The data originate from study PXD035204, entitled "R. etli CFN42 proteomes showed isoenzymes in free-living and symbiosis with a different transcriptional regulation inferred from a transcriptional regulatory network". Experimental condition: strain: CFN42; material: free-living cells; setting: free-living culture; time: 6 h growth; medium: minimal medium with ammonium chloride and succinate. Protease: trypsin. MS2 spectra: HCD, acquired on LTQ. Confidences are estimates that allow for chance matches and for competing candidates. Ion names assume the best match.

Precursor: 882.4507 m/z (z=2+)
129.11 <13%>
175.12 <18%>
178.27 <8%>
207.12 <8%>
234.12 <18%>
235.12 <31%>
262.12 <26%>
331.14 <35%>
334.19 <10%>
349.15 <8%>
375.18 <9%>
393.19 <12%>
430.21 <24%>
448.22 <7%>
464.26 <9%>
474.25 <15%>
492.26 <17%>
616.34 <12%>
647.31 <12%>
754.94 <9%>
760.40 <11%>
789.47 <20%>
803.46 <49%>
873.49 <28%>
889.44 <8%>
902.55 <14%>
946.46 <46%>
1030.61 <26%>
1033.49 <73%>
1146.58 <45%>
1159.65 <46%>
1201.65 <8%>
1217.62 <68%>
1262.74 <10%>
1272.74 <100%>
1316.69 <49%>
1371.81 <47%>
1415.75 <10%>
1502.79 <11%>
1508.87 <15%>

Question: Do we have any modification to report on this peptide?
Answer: No, none.

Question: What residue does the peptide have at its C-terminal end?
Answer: That is arginine (R).

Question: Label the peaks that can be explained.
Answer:
m/z 175.12: y1
m/z 234.12: a2
m/z 262.12: b2
m/z 331.14: b3-H2O
m/z 349.15: b3
m/z 430.21: b4-H2O
m/z 448.22: b4
m/z 647.31: y5
m/z 760.40: y6
m/z 889.44: y7
m/z 946.46: y8
m/z 1033.49: y9
m/z 1146.58: y10
m/z 1217.62: y11
m/z 1316.69: y12
m/z 1415.75: y13
m/z 1502.79: y14

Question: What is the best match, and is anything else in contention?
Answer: NFSVVALSGELTQNER, probability 99%